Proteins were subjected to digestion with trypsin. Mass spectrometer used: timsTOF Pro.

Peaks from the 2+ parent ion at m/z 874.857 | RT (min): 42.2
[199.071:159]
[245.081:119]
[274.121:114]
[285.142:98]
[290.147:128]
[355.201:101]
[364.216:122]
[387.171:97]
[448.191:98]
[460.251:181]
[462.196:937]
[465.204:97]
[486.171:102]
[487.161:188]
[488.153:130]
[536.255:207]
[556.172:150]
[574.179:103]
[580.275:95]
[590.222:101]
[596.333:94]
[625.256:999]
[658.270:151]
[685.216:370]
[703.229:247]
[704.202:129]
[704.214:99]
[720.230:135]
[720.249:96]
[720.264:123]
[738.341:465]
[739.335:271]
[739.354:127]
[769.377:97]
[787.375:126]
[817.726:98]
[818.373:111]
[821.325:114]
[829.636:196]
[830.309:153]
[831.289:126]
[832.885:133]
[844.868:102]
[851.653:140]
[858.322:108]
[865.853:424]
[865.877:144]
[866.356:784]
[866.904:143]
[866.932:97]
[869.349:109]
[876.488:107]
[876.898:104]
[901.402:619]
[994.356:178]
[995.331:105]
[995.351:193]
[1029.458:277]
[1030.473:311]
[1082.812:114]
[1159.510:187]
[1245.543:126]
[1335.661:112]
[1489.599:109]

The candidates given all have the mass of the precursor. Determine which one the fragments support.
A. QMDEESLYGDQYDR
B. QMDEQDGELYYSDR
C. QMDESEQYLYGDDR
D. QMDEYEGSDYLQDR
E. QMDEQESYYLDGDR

Option C. Matched b and y ion counts: 5 for A, 3 for B, 9 for C, 3 for D and 6 for E.

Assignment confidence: 0.99
Peak identities:
290.147,y2
462.196,y4
486.171,b4-H2O
574.179,b5-NH3
625.256,y5
703.229,b6-NH3
720.249,b6
738.341,y6
830.309,b7-H2O
831.289,b7-NH3
865.853,parent-H2O^2
866.356,parent-NH3^2
901.402,y7
994.356,b8-NH3
995.351,b8-NH3+i
1029.458,y8
1245.543,y10
1489.599,y12